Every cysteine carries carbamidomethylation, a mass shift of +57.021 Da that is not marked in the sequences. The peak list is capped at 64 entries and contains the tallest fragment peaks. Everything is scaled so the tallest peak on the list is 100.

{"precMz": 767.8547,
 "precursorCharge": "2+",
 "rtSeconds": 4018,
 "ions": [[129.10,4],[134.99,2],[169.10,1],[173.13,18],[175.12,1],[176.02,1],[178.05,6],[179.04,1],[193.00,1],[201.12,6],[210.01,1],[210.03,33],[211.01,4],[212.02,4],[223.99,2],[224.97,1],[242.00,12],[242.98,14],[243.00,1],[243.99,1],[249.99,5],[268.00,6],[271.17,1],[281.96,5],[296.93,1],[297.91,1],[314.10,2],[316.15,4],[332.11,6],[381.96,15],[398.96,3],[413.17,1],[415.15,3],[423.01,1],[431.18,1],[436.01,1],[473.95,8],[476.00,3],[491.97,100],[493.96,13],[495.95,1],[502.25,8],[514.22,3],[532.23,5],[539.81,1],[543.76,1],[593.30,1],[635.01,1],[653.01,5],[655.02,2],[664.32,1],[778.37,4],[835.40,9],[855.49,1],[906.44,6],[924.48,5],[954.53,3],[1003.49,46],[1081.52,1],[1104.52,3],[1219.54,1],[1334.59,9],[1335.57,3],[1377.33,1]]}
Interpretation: TVDDTPAGGGAGMVMR
Probability correct: 0.99
Elemental formula: C61H103N19O23S2
Mass error: +2.1 ppm
Explained intensity: 33%
Bond coverage: 10 of 15
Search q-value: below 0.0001
Observed mass: 1533.695 Da
Residues the ladder does not order: T1-V2, G12-M15
Peak annotations:
173.13,a2
175.12,y1
201.12,b2
314.10,int DDT-H2O
316.15,b3
332.11,int DDT
413.17,b4-H2O
431.18,b4
502.25,y11(2+)
514.22,b5-H2O
532.23,b5
543.76,y12-H2O(2+)
593.30,y5
664.32,y6
778.37,y8
835.40,y9
906.44,y10
1003.49,y11
1104.52,y12
1219.54,y13
1334.59,y14

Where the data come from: Digestion enzyme: trypsin. Measured on Q Exactive.